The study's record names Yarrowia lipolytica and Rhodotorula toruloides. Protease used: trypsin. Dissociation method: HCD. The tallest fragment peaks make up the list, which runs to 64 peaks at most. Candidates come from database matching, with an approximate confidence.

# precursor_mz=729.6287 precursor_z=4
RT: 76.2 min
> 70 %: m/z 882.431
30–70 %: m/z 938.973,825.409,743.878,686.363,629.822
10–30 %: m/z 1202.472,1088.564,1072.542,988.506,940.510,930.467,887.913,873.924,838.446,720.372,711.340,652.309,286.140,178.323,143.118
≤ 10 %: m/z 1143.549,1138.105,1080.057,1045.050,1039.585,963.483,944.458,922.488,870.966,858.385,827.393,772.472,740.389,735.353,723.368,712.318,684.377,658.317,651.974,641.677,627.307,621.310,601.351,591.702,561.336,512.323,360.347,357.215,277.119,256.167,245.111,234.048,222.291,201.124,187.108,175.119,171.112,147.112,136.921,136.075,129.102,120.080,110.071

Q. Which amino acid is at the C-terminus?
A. R = arginine.

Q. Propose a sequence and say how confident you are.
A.
- GIDVQQVSLVINYDLPSSRENYIHR | 0.99

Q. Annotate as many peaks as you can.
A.
882.431,y14++
629.822,y10++
938.973,y15++
743.878,y12++
825.409,y13++
686.363,y11++
1088.564,y18++
988.506,y16++
143.118,a2+
930.467,y15-NH3++
940.510,b9+
286.140,b3+
873.924,y14-NH3++
1039.585,b10+
136.075,Imm-Y
1045.050,y17++
1138.105,y19++
1080.057,y18-NH3++
187.108,int(VS)
723.368,b7-NH3+
740.389,b7+
171.112,b2+
175.119,y1+
201.124,int(SL)
621.310,y10-NH3++
110.071,Imm-H

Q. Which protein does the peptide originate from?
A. ATP-dependent RNA helicase eIF4A (RHTO0S_18e01772g, A0A061BKP0, Rhodotorula toruloides), residues 345 to 369; number of other genes with the same peptide: 2.

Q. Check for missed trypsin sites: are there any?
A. The number of missed sites is 1: after R19.

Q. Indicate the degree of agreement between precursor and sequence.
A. Error in ppm: -2.7 (calculated m/z 729.6307).